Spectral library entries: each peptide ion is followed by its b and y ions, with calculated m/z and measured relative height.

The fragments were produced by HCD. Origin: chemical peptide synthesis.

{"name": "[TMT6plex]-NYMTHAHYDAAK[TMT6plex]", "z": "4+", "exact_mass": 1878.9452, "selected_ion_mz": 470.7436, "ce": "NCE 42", "peaks": [[344.213, 72, "b1+"], [376.276, 100, "y1+"], [438.715, 21, "b5++"], [447.313, 57, "y2+"], [454.875, 7, "b9+++"], [474.234, 14, "b6++"], [507.276, 78, "b2+"], [518.350, 39, "y3+"], [542.763, 13, "b7++"], [633.377, 25, "y4+"], [638.317, 25, "b3+"], [681.809, 5, "b9++"], [739.365, 32, "b4+"], [796.440, 11, "y5+"], [876.424, 16, "b5+"], [947.461, 21, "b6+"]]}

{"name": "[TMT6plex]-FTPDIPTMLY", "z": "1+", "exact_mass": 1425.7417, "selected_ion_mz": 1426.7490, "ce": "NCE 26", "peaks": [[377.239, 6, "b1+"], [478.286, 20, "b2+"], [624.306, 10, "y5+"], [690.366, 72, "b4+"], [737.390, 2, "y6+"], [803.450, 100, "b5+"], [900.503, 4, "b6+"], [949.470, 16, "y8+"], [1001.551, 8, "b7+"], [1050.518, 10, "y9+"], [1132.591, 26, "b8+"], [1245.675, 44, "b9+"]]}

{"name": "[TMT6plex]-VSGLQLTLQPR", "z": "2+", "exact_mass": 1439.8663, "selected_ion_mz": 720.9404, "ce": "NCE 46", "peaks": [[175.119, 45, "y1+"], [272.172, 52, "y2+"], [329.239, 46, "b1+"], [400.230, 6, "y3+"], [416.271, 22, "b2+"], [473.292, 79, "b3+"], [513.314, 14, "y4+"], [586.376, 76, "b4+"], [614.362, 8, "y5+"], [714.435, 100, "b5+"], [727.446, 6, "y6+"], [827.519, 25, "b6+"], [855.505, 7, "y7+"], [928.567, 17, "b7+"], [968.589, 3, "y8+"], [1025.610, 6, "y9+"], [1112.642, 13, "y10+"]]}

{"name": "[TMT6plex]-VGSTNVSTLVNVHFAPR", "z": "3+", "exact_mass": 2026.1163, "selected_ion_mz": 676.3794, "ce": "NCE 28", "peaks": [[175.119, 8, "y1+"], [272.172, 28, "y2+"], [314.172, 40, "y5++"], [329.239, 5, "b1+"], [343.209, 39, "y3+"], [363.706, 8, "y6++"], [386.260, 1, "b2+"], [420.727, 28, "y7++"], [470.262, 76, "y8++"], [490.277, 52, "y4+"], [526.804, 21, "y9++"], [574.340, 10, "b4+"], [577.327, 14, "y10++"], [620.844, 16, "y11++"], [627.336, 90, "y5+"], [688.383, 94, "b5+"], [726.405, 27, "y6+"], [727.399, 9, "y13++"], [769.430, 33, "b13++"], [787.451, 32, "b6+"], [840.448, 100, "y7+"], [842.965, 17, "b14++"], [874.483, 16, "b7+"], [878.483, 21, "b15++"], [927.010, 2, "b16++"], [939.516, 69, "y8+"], [975.531, 29, "b8+"], [1052.600, 19, "y9+"], [1088.615, 19, "b9+"], [1153.648, 19, "y10+"], [1187.683, 10, "b10+"], [1240.680, 20, "y11+"], [1301.726, 6, "b11+"], [1400.795, 8, "b12+"]]}

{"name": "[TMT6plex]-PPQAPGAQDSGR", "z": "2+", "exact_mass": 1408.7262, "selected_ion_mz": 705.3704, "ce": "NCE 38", "peaks": [[175.119, 23, "y1+"], [232.140, 4, "y2+"], [319.172, 100, "y3+"], [327.223, 6, "b1+"], [434.199, 4, "y4+"], [552.334, 27, "b3+"], [623.371, 50, "b4+"], [690.317, 3, "y7+"], [777.446, 6, "b6+"], [787.369, 36, "y8+"], [848.483, 11, "b7+"], [858.406, 8, "y9+"], [976.541, 6, "b8+"], [986.465, 3, "y10+"], [1083.518, 45, "y11+"], [1091.568, 31, "b9+"], [1235.622, 12, "b11+"]]}

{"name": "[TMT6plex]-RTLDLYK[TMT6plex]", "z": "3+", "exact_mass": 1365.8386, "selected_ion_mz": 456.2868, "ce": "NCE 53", "peaks": [[193.639, 44, "b1++"], [244.163, 39, "b2++"], [300.705, 13, "b3++"], [358.219, 100, "b4++"], [376.276, 78, "y1+"], [384.229, 3, "y4++"], [386.271, 14, "b1+"], [414.761, 1, "b5++"], [487.319, 7, "b2+"], [539.339, 27, "y2+"], [600.403, 8, "b3+"], [652.423, 4, "y3+"], [715.430, 25, "b4+"], [767.450, 2, "y4+"], [828.514, 1, "b5+"]]}

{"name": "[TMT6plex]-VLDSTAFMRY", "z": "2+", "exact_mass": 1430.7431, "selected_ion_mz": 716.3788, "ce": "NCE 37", "peaks": [[182.081, 5, "y1+"], [329.239, 41, "b1+"], [338.182, 5, "y2+"], [442.323, 16, "b2+"], [469.223, 5, "y3+"], [557.350, 62, "b3+"], [616.291, 5, "y4+"], [625.842, 26, "b9++"], [644.382, 10, "b4+"], [687.328, 5, "y5+"], [745.429, 31, "b5+"], [816.466, 68, "b6+"], [875.408, 100, "y7+"], [963.535, 42, "b7+"], [990.435, 24, "y8+"], [1094.575, 13, "b8+"], [1103.519, 53, "y9+"]]}

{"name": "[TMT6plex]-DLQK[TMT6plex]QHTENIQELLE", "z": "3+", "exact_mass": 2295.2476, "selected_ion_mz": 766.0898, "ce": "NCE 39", "peaks": [[148.060, 20, "y1+"], [261.145, 23, "y2+"], [345.197, 29, "b1+"], [458.281, 10, "b2+"], [472.302, 26, "b4++"], [536.332, 65, "b5++"], [586.340, 9, "b3+"], [604.861, 61, "b6++"], [655.385, 20, "b7++"], [719.906, 34, "b8++"], [776.928, 100, "b9++"], [833.470, 24, "b10++"], [897.499, 18, "b11++"], [943.598, 4, "b4+"], [962.020, 11, "b12++"], [1071.656, 5, "b5+"]]}